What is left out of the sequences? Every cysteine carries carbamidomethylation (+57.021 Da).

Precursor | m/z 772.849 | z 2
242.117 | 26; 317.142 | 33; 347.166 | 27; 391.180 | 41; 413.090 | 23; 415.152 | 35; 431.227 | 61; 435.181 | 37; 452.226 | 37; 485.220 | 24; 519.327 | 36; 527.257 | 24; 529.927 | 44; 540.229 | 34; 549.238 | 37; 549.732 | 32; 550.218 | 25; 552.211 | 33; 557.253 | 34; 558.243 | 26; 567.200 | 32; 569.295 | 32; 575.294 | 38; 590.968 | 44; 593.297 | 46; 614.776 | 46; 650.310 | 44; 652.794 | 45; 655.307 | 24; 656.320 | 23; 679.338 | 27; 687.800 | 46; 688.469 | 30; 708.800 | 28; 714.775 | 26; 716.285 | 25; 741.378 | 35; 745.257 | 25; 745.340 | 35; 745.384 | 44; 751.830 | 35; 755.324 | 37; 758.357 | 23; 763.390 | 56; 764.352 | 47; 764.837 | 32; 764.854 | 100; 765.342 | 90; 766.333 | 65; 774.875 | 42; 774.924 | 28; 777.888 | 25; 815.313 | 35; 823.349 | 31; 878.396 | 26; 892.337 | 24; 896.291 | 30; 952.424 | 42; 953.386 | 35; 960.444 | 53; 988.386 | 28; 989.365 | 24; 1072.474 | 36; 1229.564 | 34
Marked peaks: 766.33 -> y7, 952.42 -> y8, 558.24 -> y9^2+, 614.78 -> y10^2+, 650.31 -> y11^2+, 317.14 -> b4, 593.30 -> b6, 549.73 -> y9-NH3^2+, 764.35 -> precursor-NH3^2+
Peptide call: GSTALYWACHGGHK (tentative)
Observed mass: 1543.683 Da

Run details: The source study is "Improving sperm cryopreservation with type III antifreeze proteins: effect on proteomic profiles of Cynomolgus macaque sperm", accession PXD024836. Recorded for this sample: organism: Macaca fascicularis; material: sperm. The sample was digested using trypsin. Analysis was carried out on timsTOF Pro.